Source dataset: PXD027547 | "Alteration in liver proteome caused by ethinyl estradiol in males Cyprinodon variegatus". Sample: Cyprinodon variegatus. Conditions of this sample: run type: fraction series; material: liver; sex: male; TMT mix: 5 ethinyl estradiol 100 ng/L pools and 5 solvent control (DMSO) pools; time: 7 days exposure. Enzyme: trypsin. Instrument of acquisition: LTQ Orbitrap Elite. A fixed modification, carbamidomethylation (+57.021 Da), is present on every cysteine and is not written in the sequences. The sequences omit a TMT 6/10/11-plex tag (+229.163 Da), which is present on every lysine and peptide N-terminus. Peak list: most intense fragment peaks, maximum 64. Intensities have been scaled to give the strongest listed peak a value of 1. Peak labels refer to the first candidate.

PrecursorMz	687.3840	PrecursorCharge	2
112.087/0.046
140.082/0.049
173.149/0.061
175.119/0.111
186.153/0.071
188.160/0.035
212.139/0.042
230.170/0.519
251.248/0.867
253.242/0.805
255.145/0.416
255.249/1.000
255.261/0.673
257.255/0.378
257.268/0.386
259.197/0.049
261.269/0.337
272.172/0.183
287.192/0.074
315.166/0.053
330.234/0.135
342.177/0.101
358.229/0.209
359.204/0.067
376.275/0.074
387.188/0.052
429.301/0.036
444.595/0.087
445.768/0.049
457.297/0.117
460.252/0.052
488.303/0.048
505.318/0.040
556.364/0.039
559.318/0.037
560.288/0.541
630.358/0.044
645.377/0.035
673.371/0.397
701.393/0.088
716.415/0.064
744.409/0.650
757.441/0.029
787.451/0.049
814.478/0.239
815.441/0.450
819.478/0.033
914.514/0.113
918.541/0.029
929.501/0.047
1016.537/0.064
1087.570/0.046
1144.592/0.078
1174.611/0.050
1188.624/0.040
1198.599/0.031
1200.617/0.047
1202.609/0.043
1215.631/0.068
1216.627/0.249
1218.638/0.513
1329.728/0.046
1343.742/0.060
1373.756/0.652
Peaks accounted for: 175.119 [y1], 272.172 [y2], 359.204 [y3], 460.252 [y4], 559.318 [y5], 630.358 [y6], 701.393 [y7], 814.478 [y8], 929.501 [y9], 1016.537 [y10], 1087.570 [y11], 287.192 [b1], 358.229 [b2], 560.288 [b4], 673.371 [b5], 744.409 [b6], 815.441 [b7], 914.514 [b8], 255.145 [y2-NH3], 342.177 [y3-NH3], 259.197 [a1], 330.234 [a2], 645.377 [a5], 716.415 [a6], 787.451 [a7], 1373.756 [parent], 387.188 [int(ASDL)], 112.087 [immonium R-NH3], 230.170 [tag ion]
Peptide call: GASDLAAVTSPR
Conf.: 99%
Precursor mass error: +1.5 ppm
Matched intensity: 46%
Backbone bonds with an ion: 11 of 11
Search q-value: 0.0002
Neutral mass: 1372.753 Da
Residues whose order the peaks leave open: none